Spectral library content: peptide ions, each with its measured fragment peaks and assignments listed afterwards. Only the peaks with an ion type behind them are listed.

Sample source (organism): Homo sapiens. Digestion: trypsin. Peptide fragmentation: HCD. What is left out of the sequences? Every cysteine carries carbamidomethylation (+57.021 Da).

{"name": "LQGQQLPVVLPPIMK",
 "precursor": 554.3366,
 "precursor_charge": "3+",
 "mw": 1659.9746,
 "data": [[101.072,0.05,"imm. Q"],[129.103,0.27,"y1-H2O+"],[130.087,0.10,"y1-NH3+"],[147.113,0.26,"y1+"],[169.134,0.23,"int PV-CO"],[186.088,0.07,"int QG"],[197.128,0.19,"int PV"],[242.149,0.09,"b2+"],[278.151,0.09,"y2+"],[293.175,0.07,"y5++"],[296.197,0.12,"int PVV"],[308.197,0.08,"int LPP"],[314.145,0.11,"int QGQ"],[427.231,0.07,"b4+"],[488.287,0.08,"y4+"],[538.264,0.11,"b5-NH3+"],[585.345,1.00,"y5+"],[668.373,0.19,"b6+"],[698.426,0.12,"y6+"],[797.495,0.26,"y7+"],[993.605,0.11,"y9+"]]}
How sure: 0.99